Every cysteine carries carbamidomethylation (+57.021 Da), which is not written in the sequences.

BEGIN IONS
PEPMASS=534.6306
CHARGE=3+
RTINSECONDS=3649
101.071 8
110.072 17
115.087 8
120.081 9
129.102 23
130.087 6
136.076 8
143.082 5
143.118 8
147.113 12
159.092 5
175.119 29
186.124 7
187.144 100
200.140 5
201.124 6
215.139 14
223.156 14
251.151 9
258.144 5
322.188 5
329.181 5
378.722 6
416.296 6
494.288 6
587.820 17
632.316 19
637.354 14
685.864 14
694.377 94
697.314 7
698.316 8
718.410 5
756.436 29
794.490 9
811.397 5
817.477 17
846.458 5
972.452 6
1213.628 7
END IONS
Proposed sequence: TINVFRDPNEIKR
Est. probability: 99%
Calculated mass: 1600.8685 Da
Error: +0.9 ppm
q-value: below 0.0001
Neutral mass: 1600.870 Da
Order taken from the database: T1-I2, F5-D7, P8-E10, I11-K12
Fragment matches: {"a2": 187.144, "y11 2+": 694.377, "y6": 756.436, "y1": 175.119, "y9 2+": 587.820, "y11-NH3 2+": 685.864, "b2": 215.139, "y10 2+": 637.354, "F immonium": 120.081, "y6 2+": 378.722, "y3": 416.296, "b3": 329.181, "y3-NH3 2+": 200.140}

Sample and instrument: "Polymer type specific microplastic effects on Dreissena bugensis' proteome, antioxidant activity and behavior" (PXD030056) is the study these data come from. Taxon: Dreissena rostriformis bugensis. The sample: material: digestive gland. Protease used: trypsin. Spectra from Q Exactive HF-X.